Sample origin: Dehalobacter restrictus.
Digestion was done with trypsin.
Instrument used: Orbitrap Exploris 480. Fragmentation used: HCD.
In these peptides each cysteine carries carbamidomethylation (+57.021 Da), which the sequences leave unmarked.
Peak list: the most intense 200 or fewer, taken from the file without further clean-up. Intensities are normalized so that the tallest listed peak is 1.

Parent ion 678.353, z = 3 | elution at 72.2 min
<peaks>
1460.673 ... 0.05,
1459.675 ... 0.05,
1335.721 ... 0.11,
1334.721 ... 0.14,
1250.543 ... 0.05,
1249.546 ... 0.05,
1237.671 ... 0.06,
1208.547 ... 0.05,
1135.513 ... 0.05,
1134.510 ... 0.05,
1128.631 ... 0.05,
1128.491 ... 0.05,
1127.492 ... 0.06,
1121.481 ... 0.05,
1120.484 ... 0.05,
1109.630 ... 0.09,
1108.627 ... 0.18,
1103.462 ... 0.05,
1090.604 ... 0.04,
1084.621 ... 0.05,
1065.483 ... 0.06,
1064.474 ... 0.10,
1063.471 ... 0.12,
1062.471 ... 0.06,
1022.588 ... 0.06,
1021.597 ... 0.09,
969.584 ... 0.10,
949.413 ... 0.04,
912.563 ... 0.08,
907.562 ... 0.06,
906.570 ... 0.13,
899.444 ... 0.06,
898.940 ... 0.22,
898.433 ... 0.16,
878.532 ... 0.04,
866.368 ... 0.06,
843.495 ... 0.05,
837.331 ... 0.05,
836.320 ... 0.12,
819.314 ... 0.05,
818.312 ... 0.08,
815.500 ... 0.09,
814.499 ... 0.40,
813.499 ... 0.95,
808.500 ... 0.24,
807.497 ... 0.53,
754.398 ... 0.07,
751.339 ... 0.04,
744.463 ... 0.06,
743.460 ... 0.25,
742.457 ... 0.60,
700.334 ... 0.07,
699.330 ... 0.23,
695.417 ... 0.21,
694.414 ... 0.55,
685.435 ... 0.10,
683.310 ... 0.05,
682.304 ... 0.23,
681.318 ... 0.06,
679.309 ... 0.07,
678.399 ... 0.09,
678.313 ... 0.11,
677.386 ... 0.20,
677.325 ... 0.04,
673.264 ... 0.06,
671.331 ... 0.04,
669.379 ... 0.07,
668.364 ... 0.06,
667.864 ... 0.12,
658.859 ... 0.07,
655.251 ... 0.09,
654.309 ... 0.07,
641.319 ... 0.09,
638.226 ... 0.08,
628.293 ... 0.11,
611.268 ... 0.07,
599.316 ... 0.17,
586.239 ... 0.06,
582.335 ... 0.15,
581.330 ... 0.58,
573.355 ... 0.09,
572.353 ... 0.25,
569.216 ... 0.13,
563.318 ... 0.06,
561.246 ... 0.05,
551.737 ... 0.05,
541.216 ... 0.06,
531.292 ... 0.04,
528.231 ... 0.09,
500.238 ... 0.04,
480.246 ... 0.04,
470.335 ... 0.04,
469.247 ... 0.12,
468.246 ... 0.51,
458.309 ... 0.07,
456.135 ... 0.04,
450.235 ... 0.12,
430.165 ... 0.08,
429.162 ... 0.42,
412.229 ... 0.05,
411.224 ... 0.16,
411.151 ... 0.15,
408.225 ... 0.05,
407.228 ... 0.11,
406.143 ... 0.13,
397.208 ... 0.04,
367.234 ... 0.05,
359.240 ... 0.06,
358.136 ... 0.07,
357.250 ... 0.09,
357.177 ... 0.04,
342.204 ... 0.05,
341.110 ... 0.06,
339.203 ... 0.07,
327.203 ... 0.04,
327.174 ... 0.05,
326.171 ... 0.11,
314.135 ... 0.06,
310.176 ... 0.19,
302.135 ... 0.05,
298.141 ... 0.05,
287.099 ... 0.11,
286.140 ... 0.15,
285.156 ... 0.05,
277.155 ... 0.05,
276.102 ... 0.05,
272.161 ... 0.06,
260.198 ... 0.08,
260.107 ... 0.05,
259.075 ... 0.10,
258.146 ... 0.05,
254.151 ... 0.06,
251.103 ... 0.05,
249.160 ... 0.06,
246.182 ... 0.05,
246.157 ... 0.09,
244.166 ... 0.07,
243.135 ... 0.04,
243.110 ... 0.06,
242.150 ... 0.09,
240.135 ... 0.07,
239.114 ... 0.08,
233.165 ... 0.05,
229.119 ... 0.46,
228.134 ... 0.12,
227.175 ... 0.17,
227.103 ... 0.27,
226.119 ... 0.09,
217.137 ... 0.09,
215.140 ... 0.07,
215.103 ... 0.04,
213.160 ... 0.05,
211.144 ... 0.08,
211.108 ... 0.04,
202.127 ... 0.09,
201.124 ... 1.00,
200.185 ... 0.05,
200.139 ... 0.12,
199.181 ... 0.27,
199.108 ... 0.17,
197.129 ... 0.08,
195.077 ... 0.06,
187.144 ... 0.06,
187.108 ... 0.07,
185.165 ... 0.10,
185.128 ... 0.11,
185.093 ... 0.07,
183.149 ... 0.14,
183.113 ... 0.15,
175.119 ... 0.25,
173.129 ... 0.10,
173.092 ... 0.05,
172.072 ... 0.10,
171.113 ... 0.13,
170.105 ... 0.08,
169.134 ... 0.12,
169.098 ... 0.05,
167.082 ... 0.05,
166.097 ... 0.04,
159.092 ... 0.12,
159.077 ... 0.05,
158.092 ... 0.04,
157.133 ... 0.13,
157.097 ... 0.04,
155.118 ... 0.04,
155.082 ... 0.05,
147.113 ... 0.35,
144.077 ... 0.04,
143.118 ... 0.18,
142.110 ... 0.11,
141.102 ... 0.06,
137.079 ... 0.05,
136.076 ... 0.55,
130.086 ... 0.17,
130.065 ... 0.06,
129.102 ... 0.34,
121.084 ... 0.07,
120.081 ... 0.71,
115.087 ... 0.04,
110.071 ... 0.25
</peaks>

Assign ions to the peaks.
y1-H2O: 129.102
y1-NH3: 130.086
immonium Y: 136.076
immonium Y isotope: 137.079
y1: 147.113
a2: 201.124
a2 isotope: 202.127
b2-H2O: 211.108
internal GAP: 226.119
b2: 229.119
internal NGA: 243.110
internal IGT-H2O: 254.151
internal IGT: 272.161
internal DNG: 287.099
internal APE: 298.141
internal SDV: 302.135
y2: 310.176
internal PES: 314.135
b3: 342.204
internal DNGA: 358.136
y3: 411.224
y3 isotope: 412.229
internal PESD: 429.162
internal PESD isotope: 430.165
y4-H2O: 450.235
y4: 468.246
y4 isotope: 469.247
internal PESDV: 528.231
y5-H2O: 563.318
y5: 581.330
y5 isotope: 582.335
b6-NH3: 611.268
b6: 628.293
internal PESDVL: 641.319
y12-H2O++: 658.859
y12++: 667.864
y12++ isotope: 668.364
b7-H2O: 681.318
b7-NH3: 682.304
b7-NH3 isotope: 683.310
y6: 694.414
y6 isotope: 695.417
b7: 699.330
b7 isotope: 700.334
y7: 807.497
y7 isotope: 808.500
y8: 906.570
y9: 1021.597
y10: 1108.627
y10 isotope: 1109.630
b11: 1127.492
b11 isotope: 1128.491
b12-H2O: 1208.547
y11: 1237.671
y12: 1334.721
y12 isotope: 1335.721

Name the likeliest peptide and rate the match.
DLLDNGAPESDVLLIGTYK (secure)